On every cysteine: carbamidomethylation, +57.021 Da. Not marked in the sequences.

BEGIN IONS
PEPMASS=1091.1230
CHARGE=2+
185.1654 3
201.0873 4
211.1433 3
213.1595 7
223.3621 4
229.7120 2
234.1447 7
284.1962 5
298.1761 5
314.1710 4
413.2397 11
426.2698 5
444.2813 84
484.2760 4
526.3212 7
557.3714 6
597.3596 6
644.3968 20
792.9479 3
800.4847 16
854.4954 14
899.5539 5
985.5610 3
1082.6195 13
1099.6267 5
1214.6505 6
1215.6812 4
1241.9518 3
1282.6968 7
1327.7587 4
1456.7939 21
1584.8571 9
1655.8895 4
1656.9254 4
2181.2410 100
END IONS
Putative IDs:
1. LVAELAKEIDAEVGVSLPISK | high, 99%
Modified residues: none
Matched intensity: 94%
Bond coverage: 15 of 20
Source protein: Putative electron transfer flavoprotein, subunit alpha (etfA, A0A060HFD4)
Protein positions: 273-293
Observed mass: 2180.231 Da
What each peak is: [(185.1654, "a2"), (201.0873, "int(AE)"), (211.1433, "int(LP)"), (213.1595, "b2"), (234.1447, "y2"), (284.1962, "b3"), (298.1761, "int(SLP)"), (314.1710, "int(AEL)"), (413.2397, "b4"), (426.2698, "y4-H2O"), (444.2813, "y4"), (526.3212, "b5"), (557.3714, "y5"), (597.3596, "b6"), (644.3968, "y6"), (792.9479, "y15++"), (800.4847, "y8"), (854.4954, "b8"), (899.5539, "y9"), (1082.6195, "b10"), (1099.6267, "y11"), (1214.6505, "y12"), (1282.6968, "b12"), (1327.7587, "y13"), (1456.7939, "y14"), (1584.8571, "y15"), (1655.8895, "y16"), (2181.2410, "prec")]

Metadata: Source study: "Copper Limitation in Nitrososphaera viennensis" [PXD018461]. Sample origin: Nitrososphaera viennensis EN76. Experimental condition: strain: EN76; material: cells; treatment: copper limitation (TETA chelator); time: 13 days; extract: TRIzol protein extract. Digestion was done with trypsin. What were the spectra measured on? Q Exactive Plus. Note that fragments of known charge are reported as if singly charged.